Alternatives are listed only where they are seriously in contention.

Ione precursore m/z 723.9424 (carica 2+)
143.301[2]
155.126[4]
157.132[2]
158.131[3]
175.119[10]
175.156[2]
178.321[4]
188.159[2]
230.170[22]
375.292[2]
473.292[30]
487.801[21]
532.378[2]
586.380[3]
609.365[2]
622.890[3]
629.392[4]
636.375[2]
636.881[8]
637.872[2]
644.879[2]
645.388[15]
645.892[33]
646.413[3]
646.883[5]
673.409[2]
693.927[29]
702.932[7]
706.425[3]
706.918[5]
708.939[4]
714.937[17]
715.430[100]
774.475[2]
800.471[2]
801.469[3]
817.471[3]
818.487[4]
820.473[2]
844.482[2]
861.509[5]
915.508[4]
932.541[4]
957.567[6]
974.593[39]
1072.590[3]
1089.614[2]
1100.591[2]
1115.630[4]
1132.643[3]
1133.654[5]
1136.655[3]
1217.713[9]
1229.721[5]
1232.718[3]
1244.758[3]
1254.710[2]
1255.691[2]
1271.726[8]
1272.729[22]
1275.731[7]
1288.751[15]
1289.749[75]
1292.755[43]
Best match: [TMT6plex]-KDISQNK[TMT6plex]R - very likely; else K[TMT6plex]DISQNK[TMT6plex]R - long shot
Monoisotopic mass: 1445.8720 Da
Share of listed intensity explained: 45%
Bond coverage: 7 of 7
Residues whose order the peaks leave open: none
Assigned peaks (top candidate):
175.119,y1
230.170,intact tag
473.292,b2
487.801,y6++
532.378,y2
586.380,b3
629.392,y3-NH3
636.881,b7++
646.413,y3
673.409,b4
714.937,parent-H2O++
715.430,parent-NH3++
774.475,y4
801.469,b5
844.482,y5-NH3
861.509,y5
915.508,b6
957.567,y6-NH3
974.593,y6
1072.590,y7-NH3
1089.614,y7

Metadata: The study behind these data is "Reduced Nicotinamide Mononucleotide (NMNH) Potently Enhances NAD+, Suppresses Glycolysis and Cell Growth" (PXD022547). Organism of origin: Homo sapiens. Sample details: material: cultured cells. Peptides were produced with trypsin as the protease. Spectra from Orbitrap Fusion Lumos, fragmentation method HCD.